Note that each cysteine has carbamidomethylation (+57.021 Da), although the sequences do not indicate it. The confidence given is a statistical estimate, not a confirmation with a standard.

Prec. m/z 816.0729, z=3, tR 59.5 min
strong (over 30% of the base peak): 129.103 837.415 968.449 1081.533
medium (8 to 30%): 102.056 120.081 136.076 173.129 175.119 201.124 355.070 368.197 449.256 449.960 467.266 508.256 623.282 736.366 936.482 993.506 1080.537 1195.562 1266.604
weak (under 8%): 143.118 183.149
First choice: VRFYEGSELVADSGVTIDTTMR, probability 0.99
Mods: none; Formula: C105H168N28O37S; Protein match: Thrombospondin-4 (THBS4, F7E0P3); Species: Equus caballus; Stretches of unproven order: V1-E8, T19-M21
Matched peaks: 102.056 Imm-E, 120.081 Imm-F, 136.076 Imm-Y, 173.129 internal-VT-28, 175.119 y1, 201.124 internal-VT, 508.256 y4, 623.282 y5, 736.366 y6, 837.415 y7, 936.482 y8, 968.449 b8, 993.506 y9, 1080.537 y10, 1081.533 b9, 1195.562 y11, 1266.604 y12

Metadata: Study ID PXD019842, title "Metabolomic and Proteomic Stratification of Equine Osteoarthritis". The sample was taken from Equus caballus. Proteins were proteolysed with trypsin. Instrument | Q Exactive.